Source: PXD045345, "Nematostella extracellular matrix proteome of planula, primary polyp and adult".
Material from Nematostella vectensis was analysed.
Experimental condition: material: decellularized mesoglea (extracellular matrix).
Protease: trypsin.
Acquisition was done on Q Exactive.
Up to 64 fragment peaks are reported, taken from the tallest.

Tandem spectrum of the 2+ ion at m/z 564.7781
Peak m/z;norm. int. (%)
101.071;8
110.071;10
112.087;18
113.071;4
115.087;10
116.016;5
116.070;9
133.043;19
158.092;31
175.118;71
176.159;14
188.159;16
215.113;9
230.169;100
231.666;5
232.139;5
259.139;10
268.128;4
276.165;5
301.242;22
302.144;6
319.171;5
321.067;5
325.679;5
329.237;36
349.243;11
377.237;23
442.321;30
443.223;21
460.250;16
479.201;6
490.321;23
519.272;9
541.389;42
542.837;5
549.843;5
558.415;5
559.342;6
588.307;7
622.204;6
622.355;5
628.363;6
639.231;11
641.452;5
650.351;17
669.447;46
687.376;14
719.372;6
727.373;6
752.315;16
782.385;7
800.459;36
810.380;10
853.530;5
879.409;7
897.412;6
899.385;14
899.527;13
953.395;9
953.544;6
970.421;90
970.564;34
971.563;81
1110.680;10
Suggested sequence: [TMT6plex]-FIC[Carbamidomethyl]C[Carbamidomethyl]SGR (99%)
Explained intensity: 37% | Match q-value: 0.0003 | From protein: Galaxin-like repeats domain-containing protein (NEMVEDRAFT_v1g153189, A8DV00) | Species: Nematostella vectensis | Measured neutral mass: 1127.542 Da
Fragment assignments: y(1) at 175.118 | y(2) at 232.139 | y(3) at 319.171 | y(4) at 479.201 | y(5) at 639.231 | y(6) at 752.315 | b(1) at 377.237 | b(2) at 490.321 | b(3) at 650.351 | b(4) at 810.380 | b(5) at 897.412 | y(1)-17 at 158.092 | y(2)-17 at 215.113 | y(3)-17 at 302.144 | y(5)-17 at 622.204 | b(5)-18 at 879.409 | a(1) at 349.243 | a(3) at 622.355 | a(4) at 782.385 | imm(R-17) at 112.087 | imm(C(cam)) at 133.043 | cleaved tag at 230.169